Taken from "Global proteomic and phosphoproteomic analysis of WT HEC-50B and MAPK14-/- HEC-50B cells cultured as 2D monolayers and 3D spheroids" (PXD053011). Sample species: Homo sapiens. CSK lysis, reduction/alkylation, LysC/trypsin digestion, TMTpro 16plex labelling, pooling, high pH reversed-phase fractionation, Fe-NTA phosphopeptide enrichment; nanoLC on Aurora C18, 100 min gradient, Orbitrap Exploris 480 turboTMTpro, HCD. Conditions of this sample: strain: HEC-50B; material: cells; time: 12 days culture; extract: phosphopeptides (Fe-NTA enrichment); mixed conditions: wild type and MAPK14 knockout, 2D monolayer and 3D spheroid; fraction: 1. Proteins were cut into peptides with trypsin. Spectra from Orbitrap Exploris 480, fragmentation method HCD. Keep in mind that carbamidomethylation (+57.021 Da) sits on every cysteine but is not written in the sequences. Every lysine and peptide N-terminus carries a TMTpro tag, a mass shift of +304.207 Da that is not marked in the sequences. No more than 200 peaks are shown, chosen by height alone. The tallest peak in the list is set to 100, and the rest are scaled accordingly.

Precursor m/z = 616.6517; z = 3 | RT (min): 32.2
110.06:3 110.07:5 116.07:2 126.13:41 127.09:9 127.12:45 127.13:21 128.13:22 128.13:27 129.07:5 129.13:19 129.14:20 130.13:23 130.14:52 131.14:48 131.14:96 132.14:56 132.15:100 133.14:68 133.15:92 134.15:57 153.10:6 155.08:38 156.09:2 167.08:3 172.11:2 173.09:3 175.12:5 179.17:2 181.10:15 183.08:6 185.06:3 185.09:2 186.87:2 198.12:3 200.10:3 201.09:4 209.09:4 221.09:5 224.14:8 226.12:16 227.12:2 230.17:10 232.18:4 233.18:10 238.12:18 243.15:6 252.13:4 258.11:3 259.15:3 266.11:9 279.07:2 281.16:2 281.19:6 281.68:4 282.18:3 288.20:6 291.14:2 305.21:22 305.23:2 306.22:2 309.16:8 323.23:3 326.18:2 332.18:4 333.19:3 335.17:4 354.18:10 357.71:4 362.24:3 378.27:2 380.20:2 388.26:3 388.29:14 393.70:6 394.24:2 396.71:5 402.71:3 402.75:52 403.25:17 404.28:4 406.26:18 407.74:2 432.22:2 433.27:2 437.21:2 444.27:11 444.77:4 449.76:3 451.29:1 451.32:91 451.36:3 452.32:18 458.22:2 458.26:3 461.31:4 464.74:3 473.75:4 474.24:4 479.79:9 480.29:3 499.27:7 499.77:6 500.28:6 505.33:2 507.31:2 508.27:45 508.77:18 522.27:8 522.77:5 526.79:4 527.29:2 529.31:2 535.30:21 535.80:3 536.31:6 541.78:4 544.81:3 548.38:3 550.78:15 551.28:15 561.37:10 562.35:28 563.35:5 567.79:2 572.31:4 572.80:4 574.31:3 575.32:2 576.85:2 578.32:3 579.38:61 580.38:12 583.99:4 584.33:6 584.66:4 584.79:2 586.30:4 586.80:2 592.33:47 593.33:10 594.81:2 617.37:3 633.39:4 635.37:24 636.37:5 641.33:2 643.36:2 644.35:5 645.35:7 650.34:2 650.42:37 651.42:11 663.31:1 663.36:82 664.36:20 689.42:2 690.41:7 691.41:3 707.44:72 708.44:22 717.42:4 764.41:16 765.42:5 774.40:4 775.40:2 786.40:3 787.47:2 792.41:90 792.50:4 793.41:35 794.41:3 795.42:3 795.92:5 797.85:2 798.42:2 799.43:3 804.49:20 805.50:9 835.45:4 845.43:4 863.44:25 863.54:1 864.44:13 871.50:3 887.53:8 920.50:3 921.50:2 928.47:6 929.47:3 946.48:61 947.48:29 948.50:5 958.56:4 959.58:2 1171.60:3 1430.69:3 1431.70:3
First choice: TEGAEAT(+79.97)PGAQK
Confidence: very high, 99%
Competing matches: none in contention
Mods: phosphorylation on T7; Calculated monoisotopic mass: 1846.9323 Da; Explained intensity: 80%; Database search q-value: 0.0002; Protein's organism: Homo sapiens; Order not shown by the fragments: none
Assignments: y1 (451.32), y2 (579.38), y3 (650.42), y4 (707.44), y5 (804.49), y5(2+) (402.75), b1 (406.26), b2 (535.30), b3 (592.33), b4 (663.36), b5 (792.41), b6 (863.44), y2-18 (561.37), y2-17 (562.35), y2-17(2+) (281.68), y3-17 (633.39), y4-18 (689.42), y4-17 (690.41), y5-17 (787.47), y5-17(2+) (394.24), y6-98 (887.53), y6-98(2+) (444.27), y7-98 (958.56), y7-98(2+) (479.79), b3-18 (574.31), b4-18 (645.35), b5-18 (774.40), b6-18 (845.43), b7-98 (946.48), b10-98 (1171.60), a1 (378.27), a2 (507.31), a4 (635.37), a5 (764.41), a6 (835.45), precursor-98(3+) (583.99), int(PG-28) (127.09), int(GA) (129.07), int(PG) (155.08), int(AQ-28) (172.11), int(AE-28) (173.09), int(AE-18) (183.08), int(AQ) (200.10), int(AE) (201.09), int(PGA) (226.12), int(EGA) (258.11), int(T(+79.97)P) (279.07), int(PGAQ) (354.18), intact tag (305.21), tag reporter (126.13), tag reporter (127.12), tag reporter (127.13), tag reporter (128.13), tag reporter (128.13), tag reporter (129.13), tag reporter (129.14), tag reporter (130.13), tag reporter (130.14), tag reporter (131.14), tag reporter (131.14), tag reporter (132.14), tag reporter (132.15), tag reporter (133.14), tag reporter (133.15), tag reporter (134.15), int(PG)+i (156.09), int(PGA)+i (227.12), y2-17(2+)+i (282.18), intact tag+i (306.22), y5(2+)+i (403.25), y6-98(2+)+i (444.77), y1+i (452.32), y7-98(2+)+i (480.29), b2+i (536.31), y2-17+i (563.35), y2+i (580.38), precursor-98(3+)+i (584.33), precursor-98(3+)+2i (584.66), b3+i (593.33), a4+i (636.37), y3+i (651.42), b4+i (664.36), y4-17+i (691.41), y4+i (708.44), b5-18+i (775.40), b5+i (793.41), b5+2i (794.41), b5+3i (795.42), y5+i (805.50), b6+i (864.44), b7-98+i (947.48), b7-98+2i (948.50)